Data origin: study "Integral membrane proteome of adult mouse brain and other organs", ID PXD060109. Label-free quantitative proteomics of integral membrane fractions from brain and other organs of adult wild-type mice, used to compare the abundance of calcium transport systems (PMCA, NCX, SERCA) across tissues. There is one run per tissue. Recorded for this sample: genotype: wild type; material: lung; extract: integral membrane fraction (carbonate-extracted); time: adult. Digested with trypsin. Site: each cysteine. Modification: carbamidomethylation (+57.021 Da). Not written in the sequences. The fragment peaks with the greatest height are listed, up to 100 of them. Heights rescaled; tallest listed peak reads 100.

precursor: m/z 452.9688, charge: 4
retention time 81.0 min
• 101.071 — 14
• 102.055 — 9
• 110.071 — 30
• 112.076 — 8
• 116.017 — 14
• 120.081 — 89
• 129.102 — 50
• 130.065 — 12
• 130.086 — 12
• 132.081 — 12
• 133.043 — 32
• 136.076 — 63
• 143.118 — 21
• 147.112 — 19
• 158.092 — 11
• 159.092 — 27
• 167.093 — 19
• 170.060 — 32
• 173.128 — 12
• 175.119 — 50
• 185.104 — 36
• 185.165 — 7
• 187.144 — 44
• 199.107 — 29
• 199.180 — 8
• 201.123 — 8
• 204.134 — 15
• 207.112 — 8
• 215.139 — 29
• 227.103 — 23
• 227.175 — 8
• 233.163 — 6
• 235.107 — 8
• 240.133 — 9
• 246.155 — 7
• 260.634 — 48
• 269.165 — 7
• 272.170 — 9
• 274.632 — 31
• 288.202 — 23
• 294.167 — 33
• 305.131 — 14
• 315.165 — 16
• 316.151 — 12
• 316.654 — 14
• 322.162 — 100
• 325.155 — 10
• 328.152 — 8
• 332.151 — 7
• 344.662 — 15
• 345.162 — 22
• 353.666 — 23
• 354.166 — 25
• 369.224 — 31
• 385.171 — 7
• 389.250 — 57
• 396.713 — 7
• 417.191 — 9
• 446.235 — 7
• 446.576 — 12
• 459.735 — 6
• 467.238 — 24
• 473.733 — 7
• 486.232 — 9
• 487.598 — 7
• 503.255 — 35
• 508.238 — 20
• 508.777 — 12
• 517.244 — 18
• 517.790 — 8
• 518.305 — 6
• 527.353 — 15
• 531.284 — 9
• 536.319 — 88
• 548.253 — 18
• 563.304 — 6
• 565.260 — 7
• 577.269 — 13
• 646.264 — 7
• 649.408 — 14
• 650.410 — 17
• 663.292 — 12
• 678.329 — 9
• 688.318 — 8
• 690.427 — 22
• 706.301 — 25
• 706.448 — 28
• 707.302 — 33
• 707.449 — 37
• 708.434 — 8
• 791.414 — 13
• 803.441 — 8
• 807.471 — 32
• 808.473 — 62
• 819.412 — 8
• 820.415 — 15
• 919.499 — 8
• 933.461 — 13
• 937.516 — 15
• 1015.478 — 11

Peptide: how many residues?
Peptide length = 15 residues.

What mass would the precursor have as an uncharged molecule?
Mass (neutral) 1807.846 Da, computed as (m/z − 1.00728) × 4.

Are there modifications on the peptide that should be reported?
No, there is none to report.

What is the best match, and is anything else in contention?
  YFHHFTLSLCGNQGK: 0.99

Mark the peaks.
101.071 is imm(Q), 110.071 is imm(H), 120.081 is imm(F), 129.102 is y1-H2O, 130.086 is y1-NH3, 133.043 is imm(C(cam)), 136.076 is imm(Y), 147.112 is y1, 204.134 is y2, 315.165 is y3-NH3, 332.151 is y6^2, 345.162 is b8^3, 417.191 is b6^2, 446.235 is y4, 473.733 is b7^2, 486.232 is y5-NH3, 503.255 is y5, 508.238 is b8-H2O^2, 517.244 is b8^2, 646.264 is y6-NH3, 663.292 is y6, 1015.478 is b8-H2O